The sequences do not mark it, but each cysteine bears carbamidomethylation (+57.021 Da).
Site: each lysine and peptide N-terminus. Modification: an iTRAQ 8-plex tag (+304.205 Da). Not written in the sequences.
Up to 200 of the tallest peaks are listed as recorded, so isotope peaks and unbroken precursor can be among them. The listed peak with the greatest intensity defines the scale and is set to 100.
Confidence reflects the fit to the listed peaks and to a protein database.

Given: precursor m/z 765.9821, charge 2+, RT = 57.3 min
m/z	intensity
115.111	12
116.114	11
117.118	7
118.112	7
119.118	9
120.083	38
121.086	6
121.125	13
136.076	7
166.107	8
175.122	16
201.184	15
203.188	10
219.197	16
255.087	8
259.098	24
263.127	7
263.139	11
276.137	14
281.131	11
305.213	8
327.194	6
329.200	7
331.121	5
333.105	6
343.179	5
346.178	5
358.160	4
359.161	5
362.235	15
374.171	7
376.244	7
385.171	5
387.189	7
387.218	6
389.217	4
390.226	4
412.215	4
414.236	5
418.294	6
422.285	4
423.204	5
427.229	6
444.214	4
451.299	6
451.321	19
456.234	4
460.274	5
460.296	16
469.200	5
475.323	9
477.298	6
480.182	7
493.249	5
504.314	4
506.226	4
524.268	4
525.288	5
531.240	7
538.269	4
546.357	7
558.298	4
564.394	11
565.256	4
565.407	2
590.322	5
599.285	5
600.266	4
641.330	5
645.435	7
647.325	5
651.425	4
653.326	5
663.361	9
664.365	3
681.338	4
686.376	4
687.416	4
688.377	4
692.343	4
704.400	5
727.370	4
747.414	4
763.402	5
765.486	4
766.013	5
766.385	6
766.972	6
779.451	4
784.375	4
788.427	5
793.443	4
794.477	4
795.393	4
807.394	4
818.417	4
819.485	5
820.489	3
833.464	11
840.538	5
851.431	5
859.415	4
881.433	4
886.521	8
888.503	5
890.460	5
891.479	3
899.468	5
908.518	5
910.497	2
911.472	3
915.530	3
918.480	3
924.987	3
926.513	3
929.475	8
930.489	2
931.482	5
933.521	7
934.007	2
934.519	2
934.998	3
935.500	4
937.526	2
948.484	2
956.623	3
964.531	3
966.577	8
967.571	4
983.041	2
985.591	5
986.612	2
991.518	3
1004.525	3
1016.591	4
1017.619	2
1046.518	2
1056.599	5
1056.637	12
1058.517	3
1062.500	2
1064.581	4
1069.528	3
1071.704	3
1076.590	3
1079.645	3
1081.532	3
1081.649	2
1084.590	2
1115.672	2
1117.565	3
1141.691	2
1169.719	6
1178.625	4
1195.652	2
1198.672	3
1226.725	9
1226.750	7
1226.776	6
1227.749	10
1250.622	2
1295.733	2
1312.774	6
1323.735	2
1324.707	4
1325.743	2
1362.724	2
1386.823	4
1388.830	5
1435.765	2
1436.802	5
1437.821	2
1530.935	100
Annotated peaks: 175.122 [y1+], 460.296 [y4+], 886.521 [y8+], 985.591 [y9+], 1056.637 [y10+], 1169.719 [y11+], 362.235 [b1+], 475.323 [b2+], 546.357 [b3+], 645.435 [b4+], 558.298 [y5-NH3+], 305.213 [intact tag], 115.111 [tag reporter], 116.114 [tag reporter], 117.118 [tag reporter], 118.112 [tag reporter], 119.118 [tag reporter]
Candidate sequences:
  GIAVVVLDALTR (confidence 0.90)
Molecular formula: C62[13C]7H123N18[15N]O19
Monoisotopic mass: 1529.9448 Da
Intensity explained: 15%
Bond coverage: 6 of 11
Neutral mass: 1529.950 Da

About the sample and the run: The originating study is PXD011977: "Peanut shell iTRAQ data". Sample: Arachis hypogaea. Sample details: run type: fraction series; material: shell; extract: high-pH reversed-phase peptide fraction; itraq channels: mixed treatment conditions. Proteins were cut into peptides with trypsin. Instrument for these spectra: TripleTOF 5600.